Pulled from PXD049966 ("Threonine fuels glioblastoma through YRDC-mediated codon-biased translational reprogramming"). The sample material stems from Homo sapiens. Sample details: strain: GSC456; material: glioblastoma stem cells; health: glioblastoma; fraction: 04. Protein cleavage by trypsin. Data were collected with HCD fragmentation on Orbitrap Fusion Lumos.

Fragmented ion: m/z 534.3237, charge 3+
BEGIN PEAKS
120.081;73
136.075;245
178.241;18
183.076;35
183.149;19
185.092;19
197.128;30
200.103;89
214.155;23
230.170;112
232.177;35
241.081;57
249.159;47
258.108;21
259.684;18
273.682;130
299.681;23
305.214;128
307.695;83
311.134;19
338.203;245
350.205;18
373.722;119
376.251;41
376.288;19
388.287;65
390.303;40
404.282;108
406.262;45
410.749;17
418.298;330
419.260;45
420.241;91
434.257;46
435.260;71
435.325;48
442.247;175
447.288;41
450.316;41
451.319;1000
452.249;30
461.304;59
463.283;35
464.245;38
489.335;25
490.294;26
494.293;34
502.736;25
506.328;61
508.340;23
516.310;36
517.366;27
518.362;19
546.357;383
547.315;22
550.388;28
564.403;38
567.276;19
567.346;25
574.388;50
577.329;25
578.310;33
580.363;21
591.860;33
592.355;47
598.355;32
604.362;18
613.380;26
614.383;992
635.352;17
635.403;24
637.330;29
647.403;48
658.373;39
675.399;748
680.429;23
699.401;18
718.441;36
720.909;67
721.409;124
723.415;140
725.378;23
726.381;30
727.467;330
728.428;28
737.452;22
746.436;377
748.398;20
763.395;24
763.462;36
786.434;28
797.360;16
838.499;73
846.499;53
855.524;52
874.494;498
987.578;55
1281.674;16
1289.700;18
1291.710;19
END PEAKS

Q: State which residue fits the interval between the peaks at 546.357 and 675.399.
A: Delta = 129.042; match: glutamate (E) (residue mass 129.043).

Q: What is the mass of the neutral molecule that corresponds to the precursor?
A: (m/z − 1.00728) × 3 = 1599.949 Da.

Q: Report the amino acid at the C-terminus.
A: Lysine, i.e. K.

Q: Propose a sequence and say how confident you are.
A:
- [+304.2071]-LQEAQLYK[+304.2071] | 99%

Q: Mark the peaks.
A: 451.319: y1, 614.383: y2, 307.695: y2^2, 727.467: y3, 855.524: y4, 418.298: b1, 546.357: b2, 675.399: b3, 746.436: b4, 874.494: b5, 987.578: b6, 838.499: y4-NH3, 658.373: b3-NH3, 728.428: b4-H2O, 390.303: a1, 518.362: a2, 647.403: a3, 718.441: a4, 846.499: a5, 200.103: AQ internal, 258.108: QE internal, 136.075: Imm-Y, 305.214: intact tag

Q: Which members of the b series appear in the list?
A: b1, b2, b3, b4, b5 and b6.

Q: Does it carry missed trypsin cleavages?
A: Zero missed sites.